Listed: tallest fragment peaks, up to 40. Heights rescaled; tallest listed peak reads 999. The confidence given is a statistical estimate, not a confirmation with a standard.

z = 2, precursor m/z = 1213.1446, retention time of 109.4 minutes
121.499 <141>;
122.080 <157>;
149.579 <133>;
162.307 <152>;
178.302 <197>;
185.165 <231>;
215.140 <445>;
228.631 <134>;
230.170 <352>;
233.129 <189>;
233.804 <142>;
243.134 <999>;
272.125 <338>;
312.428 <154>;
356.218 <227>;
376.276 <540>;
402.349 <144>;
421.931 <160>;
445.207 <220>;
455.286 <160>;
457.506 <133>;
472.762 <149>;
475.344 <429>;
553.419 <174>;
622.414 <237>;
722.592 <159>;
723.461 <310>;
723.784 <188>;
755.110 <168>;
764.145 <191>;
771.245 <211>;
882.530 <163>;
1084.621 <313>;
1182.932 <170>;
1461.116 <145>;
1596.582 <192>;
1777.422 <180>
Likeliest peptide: EILVGDVGQTVDDPYTTFVK(tmt) (prob. 90%)
Modified residues: a TMT 6/10/11-plex tag on K20; Monoisotopic mass: 2424.2627 Da; Precursor error: +4.9 ppm; Share of listed intensity explained: 50%; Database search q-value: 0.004; Precursor neutral mass: 2424.275 Da
Fragment assignments:
215.140: a2+
230.170: whole tag
243.134: b2+
272.125: int. VGD
356.218: b3+
376.276: y1+
455.286: b4+
475.344: y2+
622.414: y3+
723.461: y4+
1084.621: y7+

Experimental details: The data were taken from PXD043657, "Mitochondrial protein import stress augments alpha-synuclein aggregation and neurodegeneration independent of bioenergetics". The sample under study is from Mus musculus. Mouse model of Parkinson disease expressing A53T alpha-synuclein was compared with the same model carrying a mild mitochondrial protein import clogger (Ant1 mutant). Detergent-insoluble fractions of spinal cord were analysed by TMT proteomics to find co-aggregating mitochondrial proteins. The sample: material: spinal cord, Triton X-100 insoluble fraction; extract: 0.5% Triton X-100 insoluble fraction. Protease used: trypsin. These spectra were measured on Orbitrap Fusion Lumos.